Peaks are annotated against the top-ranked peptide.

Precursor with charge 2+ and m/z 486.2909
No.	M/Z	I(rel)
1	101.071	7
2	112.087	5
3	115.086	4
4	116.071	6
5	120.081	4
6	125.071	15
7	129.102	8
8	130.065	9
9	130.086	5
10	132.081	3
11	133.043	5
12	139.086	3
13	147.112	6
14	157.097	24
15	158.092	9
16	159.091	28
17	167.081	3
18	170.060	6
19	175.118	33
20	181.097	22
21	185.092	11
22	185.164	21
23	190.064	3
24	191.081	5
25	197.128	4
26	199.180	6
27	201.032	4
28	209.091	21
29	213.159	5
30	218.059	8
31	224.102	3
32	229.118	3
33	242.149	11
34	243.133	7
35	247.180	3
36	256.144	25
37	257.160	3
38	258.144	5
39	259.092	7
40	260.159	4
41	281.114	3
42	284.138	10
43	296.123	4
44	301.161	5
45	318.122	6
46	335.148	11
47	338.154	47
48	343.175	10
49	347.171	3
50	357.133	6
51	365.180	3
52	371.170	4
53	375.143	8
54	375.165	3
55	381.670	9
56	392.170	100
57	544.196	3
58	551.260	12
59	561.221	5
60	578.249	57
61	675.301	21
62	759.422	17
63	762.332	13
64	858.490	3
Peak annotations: imm Q (101.071), y1-H2O (129.102), y1-NH3 (130.086), y1 (147.112), a2 (185.164), b2 (213.159), y2-H2O (257.160), y2-NH3 (258.144), y6 (759.422), y7 (858.490)
Best candidate: LVEELLQK (confidence 0.90)
Formula: C44H78N10O14 | Monoisotopic mass: 970.5699 Da | Precursor mass error: -2.7 ppm | Intensity explained: 11% | Protein match: Ribosome maturation protein SBDS (bma-sbds-1, A0A0K0JM58) | Protein positions: 222-229 | Order not shown by the fragments: E3-Q7

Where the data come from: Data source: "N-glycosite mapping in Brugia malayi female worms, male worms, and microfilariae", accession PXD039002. This sample is of Brugia malayi origin. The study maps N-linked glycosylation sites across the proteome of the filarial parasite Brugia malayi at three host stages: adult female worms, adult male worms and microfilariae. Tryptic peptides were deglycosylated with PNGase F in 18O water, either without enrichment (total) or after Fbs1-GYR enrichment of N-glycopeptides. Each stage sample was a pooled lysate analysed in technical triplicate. Recorded for this sample: material: microfilariae; time: microfilariae; treatment: PNGase F deglycosylation in 18O water; extract: total tryptic peptides (no enrichment). The enzyme used for digestion was trypsin. Acquired on Q Exactive with HCD.